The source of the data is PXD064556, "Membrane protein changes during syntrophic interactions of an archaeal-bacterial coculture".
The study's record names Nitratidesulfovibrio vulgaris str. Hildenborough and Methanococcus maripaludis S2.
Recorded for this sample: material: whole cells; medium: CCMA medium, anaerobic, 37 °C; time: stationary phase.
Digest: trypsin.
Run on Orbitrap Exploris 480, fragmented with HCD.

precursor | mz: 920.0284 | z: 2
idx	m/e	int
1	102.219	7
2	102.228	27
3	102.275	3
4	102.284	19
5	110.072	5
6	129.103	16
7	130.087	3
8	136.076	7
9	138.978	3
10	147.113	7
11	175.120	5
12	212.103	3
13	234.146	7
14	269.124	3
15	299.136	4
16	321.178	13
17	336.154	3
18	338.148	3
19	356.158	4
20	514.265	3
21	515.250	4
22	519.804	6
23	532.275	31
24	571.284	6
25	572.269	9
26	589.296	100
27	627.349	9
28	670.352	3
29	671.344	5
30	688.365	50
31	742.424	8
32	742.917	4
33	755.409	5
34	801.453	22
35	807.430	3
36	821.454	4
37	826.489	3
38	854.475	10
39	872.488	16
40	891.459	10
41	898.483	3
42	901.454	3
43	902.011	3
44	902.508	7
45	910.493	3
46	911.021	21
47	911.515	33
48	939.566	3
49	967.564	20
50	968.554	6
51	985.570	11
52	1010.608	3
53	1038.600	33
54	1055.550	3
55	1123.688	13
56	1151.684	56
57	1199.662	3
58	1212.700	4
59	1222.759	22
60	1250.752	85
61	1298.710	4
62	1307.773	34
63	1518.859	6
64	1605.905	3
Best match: LIERDQVLAIVGPNSSK
Posterior probability: 99%
Not ruled out: nothing close
Mods: none
Chemical formula: C80H139N23O26
Error: +8.7 ppm
Organism: Nitratidesulfovibrio vulgaris
Observed mass: 1838.042 Da
Annotated peaks: 129.103: y(1)-H2O; 130.087: y(1)-NH3; 147.113: y(1); 212.103: internal PN; 234.146: y(2); 269.124: internal GPN; 299.136: internal PNS; 321.178: y(3); 356.158: internal GPNS; 514.265: y(5)-H2O; 515.250: y(5)-NH3; 519.804: b(9) 2+; 532.275: y(5); 571.284: y(6)-H2O; 572.269: y(6)-NH3; 589.296: y(6); 627.349: b(5); 670.352: y(7)-H2O; 671.344: y(7)-NH3; 688.365: y(7); 742.424: y(14) 2+; 755.409: b(6); 801.453: y(8); 854.475: b(7); 872.488: y(9); 911.021: prec-H2O 2+; 911.515: prec-NH3 2+; 939.566: a(8); 967.564: b(8); 968.554: y(10)-NH3; 985.570: y(10); 1010.608: a(9); 1038.600: b(9); 1123.688: a(10); 1151.684: b(10); 1212.700: y(12); 1222.759: a(11); 1250.752: b(11); 1307.773: b(12); 1518.859: b(14); 1605.905: b(15)